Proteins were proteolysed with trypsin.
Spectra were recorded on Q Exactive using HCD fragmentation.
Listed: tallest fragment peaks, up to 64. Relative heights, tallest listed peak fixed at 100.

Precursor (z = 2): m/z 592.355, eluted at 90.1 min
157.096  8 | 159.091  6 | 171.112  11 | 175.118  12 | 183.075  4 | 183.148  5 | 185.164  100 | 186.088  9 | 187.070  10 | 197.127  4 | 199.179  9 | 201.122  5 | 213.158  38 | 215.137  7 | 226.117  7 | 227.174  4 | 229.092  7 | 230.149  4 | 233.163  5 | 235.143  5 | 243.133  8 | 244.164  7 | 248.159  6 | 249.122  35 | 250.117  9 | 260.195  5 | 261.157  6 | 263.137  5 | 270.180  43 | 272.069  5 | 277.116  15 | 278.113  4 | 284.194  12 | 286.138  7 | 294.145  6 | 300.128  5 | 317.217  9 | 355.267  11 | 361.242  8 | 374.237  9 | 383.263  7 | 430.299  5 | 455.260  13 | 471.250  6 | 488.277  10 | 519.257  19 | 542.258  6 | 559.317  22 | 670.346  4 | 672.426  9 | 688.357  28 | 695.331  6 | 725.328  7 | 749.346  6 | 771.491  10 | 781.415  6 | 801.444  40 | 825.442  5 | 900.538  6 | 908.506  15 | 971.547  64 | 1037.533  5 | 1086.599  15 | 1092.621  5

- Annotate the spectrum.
  int. IG 171.11 | a2 185.16 | int. AN 186.09 | int. LL-CO 199.18 | b2 213.16 | int. LE-CO 215.14 | int. LL 227.17 | int. NN 229.09 | int. LE 243.13 | y2 260.20 | b3 270.18 | int. IGL 284.19 | int. ANN 300.13 | a4 355.27 | y3 374.24 | b4 383.26 | y4-NH3 471.25 | y4 488.28 | y5 559.32 | y6-H2O 670.35 | y6 688.36 | y7 801.44 | y9 971.55

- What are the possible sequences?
  1. VIGLLEANNIK, 0.99